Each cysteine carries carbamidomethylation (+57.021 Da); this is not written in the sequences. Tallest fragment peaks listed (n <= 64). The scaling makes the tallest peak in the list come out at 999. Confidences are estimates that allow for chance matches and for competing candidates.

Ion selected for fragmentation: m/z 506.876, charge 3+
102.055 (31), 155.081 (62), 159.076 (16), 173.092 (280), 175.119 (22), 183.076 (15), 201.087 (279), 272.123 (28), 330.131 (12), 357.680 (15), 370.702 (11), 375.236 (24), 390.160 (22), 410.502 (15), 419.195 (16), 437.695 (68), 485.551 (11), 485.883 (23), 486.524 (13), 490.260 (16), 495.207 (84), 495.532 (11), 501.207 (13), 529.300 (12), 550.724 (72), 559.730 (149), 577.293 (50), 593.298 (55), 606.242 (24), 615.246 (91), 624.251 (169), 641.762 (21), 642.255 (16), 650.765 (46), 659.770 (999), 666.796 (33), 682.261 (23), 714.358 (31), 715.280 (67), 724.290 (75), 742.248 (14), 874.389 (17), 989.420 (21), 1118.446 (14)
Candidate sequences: {"AEAEEDCHSDTVR": 0.99}
Formula: C58H91N19O27S
Neutral mass: 1517.606 Da
Stretches of unproven order: T11-V12
Interpreted peaks:
102.055 imm E
173.092 a2
175.119 y1
183.076 b2-H2O
201.087 b2
272.123 b3
330.131 internal EAE
357.680 y6²⁺
375.236 y3
437.695 y7²⁺
490.260 y4
495.207 y8²⁺
550.724 y9-H2O²⁺
559.730 y9²⁺
577.293 y5
615.246 y10-H2O²⁺
624.251 y10²⁺
650.765 y11-H2O²⁺
659.770 y11²⁺
714.358 y6
715.280 y12-H2O²⁺
724.290 y12²⁺
874.389 y7
989.420 y8
1118.446 y9

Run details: Experimental condition: run type: standard. The method of fragmentation was HCD. These are synthetic peptides, not a digest.